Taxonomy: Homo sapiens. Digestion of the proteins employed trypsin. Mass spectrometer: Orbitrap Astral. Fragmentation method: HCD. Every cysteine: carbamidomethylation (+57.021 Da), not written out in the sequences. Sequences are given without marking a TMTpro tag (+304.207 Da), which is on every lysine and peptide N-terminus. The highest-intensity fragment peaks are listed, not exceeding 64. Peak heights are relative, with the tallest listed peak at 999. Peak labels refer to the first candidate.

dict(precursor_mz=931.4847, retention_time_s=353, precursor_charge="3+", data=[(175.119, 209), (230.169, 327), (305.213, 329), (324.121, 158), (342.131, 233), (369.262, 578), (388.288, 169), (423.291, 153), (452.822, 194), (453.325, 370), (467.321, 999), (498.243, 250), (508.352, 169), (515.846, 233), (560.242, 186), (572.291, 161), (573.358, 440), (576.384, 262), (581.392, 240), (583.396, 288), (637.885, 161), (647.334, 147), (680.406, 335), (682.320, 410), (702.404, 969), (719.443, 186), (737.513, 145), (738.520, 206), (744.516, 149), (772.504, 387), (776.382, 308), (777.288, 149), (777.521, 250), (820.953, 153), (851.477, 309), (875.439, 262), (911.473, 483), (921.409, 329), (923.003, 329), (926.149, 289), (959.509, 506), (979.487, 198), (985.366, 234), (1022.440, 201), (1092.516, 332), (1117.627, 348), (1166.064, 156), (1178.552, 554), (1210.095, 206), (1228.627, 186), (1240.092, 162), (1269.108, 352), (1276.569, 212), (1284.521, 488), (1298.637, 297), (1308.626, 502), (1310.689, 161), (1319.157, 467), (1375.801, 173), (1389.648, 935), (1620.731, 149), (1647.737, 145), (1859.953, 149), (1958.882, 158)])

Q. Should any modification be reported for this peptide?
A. No, there is none to report.

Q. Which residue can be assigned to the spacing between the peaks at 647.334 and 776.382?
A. The two peaks differ by 129.048; this matches glutamate (E), residue mass 129.043.

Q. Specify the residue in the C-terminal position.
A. Arginine, R.

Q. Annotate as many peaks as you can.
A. 175.119 is y1, 305.213 is cleaved tag, 324.121 is int(PDE-H2O), 342.131 is int(PDE), 369.262 is b1^2, 467.321 is b3^2, 515.846 is b4^2, 573.358 is b5^2, 637.885 is b6^2, 647.334 is y5, 702.404 is b7^2, 737.513 is b1, 776.382 is y6, 851.477 is b10^2, 875.439 is y7, 921.409 is y16-H2O^2, 959.509 is b12^2, 1178.552 is y10, 1389.648 is y12, 1647.737 is y14, 1958.882 is y17

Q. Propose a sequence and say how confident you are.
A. KPVPDEEPNSTDVEETLER
Match confidence: almost certain

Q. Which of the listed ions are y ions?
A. y1, y5, y6, y7, y10, y12, y14 and y17.

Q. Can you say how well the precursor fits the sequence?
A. Since the calculated m/z is 931.4864, the error works out to -1.8 ppm.